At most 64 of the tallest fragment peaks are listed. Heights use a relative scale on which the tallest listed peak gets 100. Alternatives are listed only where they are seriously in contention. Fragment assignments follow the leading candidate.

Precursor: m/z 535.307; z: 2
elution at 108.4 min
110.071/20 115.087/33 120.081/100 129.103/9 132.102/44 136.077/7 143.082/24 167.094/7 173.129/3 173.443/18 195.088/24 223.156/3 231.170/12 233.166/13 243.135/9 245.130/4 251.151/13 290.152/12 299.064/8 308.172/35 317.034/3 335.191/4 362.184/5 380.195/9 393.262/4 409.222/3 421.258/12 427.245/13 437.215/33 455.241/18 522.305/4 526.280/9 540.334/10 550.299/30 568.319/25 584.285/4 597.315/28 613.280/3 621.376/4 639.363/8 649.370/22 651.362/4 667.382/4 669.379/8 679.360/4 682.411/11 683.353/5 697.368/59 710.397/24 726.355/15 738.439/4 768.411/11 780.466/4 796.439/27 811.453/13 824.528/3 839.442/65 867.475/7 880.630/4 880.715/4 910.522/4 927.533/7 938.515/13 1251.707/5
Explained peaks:
  132.102 y1+ +L
  231.170 y2+ +V
  667.382 y6+
  780.466 y7+ +L
  927.533 y8+ +F
  143.082 b2+ +AA
  290.152 b3+ +F
  597.315 b6+ +LGH
  710.397 b7+ +L
  839.442 b8+ +E
  938.515 b9+ +V
  649.370 y6-H2O+
  115.087 a2+
  811.453 a8+
  910.522 a9+
  167.094 int GH-CO
  195.088 int GH
  223.156 int HL-CO
  243.135 int LE
  251.151 int HL
  308.172 int LGH
  362.184 int HLE-H2O
  380.195 int HLE
  421.258 int LGHL
  437.215 int GHLE
  455.241 int FLGH
  110.071 H immonium
  120.081 F immonium
Ranking:
#1 AAFLGHLEVL, 99%
PTMs: none; Elemental formula: C51H80N12O13; Theoretical neutral mass: 1068.5968 Da; Matched intensity: 63%; Bond coverage: 7 of 9; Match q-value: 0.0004; Source protein: Serine/threonine-protein phosphatase 6 regulatory ankyrin repeat subunit C (ANKRD52, Q8NB46); Protein's organism: Homo sapiens; Observed mass: 1068.599 Da; Stretches of unproven order: G5-H6

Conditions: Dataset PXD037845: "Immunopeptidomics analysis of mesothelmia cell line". In terms of species, the sample is from Homo sapiens. No protease was added before measurement. Instrument used: Orbitrap Fusion.